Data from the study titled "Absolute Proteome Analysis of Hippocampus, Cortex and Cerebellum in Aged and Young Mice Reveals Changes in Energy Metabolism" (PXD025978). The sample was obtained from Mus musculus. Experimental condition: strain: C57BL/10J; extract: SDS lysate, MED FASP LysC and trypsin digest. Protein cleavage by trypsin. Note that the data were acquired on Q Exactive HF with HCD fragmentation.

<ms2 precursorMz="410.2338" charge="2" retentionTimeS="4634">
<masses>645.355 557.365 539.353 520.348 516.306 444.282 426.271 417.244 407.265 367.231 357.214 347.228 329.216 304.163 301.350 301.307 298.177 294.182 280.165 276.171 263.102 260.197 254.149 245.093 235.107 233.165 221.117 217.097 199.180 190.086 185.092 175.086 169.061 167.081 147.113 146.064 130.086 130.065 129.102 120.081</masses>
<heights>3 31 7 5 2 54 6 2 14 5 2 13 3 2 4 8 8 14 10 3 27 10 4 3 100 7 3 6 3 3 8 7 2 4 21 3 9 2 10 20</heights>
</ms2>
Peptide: DFLPSLK (very high)
PTMs: none; Calculated mass: 818.4538 Da; Bonds covered: 5 of 6; Protein's organism: Mus musculus; Stretches of unproven order: D1-F2
Identified fragments:
120.081,Imm-F
129.102,y1-H2O
130.086,y1-NH3
147.113,y1
167.081,internal-PS-H2O
185.092,internal-PS
235.107,a2
245.093,b2-H2O
260.197,y2
263.102,b2
280.165,internal-LPS-H2O
298.177,internal-LPS
329.216,y3-H2O
347.228,y3
426.271,y4-H2O
444.282,y4
539.353,y5-H2O
557.365,y5